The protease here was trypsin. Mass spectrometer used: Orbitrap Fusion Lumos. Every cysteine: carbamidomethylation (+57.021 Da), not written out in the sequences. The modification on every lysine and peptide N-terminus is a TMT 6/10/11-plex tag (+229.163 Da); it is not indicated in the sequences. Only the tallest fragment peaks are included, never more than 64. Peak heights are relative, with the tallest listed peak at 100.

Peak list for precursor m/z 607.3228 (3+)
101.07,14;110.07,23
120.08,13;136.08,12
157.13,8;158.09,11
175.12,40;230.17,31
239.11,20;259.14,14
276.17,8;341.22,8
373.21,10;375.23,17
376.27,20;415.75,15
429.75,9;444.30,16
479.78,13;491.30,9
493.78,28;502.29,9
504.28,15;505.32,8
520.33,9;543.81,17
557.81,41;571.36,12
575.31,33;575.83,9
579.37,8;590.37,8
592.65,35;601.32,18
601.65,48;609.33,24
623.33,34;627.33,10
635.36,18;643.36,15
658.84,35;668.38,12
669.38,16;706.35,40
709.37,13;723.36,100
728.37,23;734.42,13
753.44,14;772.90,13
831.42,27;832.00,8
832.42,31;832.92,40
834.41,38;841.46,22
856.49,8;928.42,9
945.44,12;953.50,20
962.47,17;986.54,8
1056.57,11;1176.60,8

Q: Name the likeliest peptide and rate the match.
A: ERETLQQMAEVTR (prob. 0.98)

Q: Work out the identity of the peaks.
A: 101.07 -> imm Q, 158.09 -> y1-NH3+, 175.12 -> y1+, 230.17 -> cleaved tag, 259.14 -> y2-NH3+, 276.17 -> y2+, 373.21 -> b4++, 375.23 -> y3+, 429.75 -> b5++, 493.78 -> b6++, 504.28 -> y4+, 557.81 -> b7++, 575.31 -> y5+, 601.32 -> precursor-H2O+++, 601.65 -> precursor-NH3+++, 623.33 -> b8++, 627.33 -> b3-NH3+, 658.84 -> b9++, 706.35 -> y6+, 723.36 -> b10++, 728.37 -> b4-NH3+, 772.90 -> b11++, 834.41 -> y7+, 841.46 -> b5-NH3+, 945.44 -> y8-NH3+, 962.47 -> y8+, 986.54 -> b6+, 1176.60 -> y10+

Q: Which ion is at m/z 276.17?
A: Identity of m/z 276.17: y2+ - the last 2 residues (TR), charge 1+.

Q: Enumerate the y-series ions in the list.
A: y1, y2, y3, y4, y5, y6, y7, y8 and y10.

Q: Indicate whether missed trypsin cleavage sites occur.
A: 1 missed: after R2.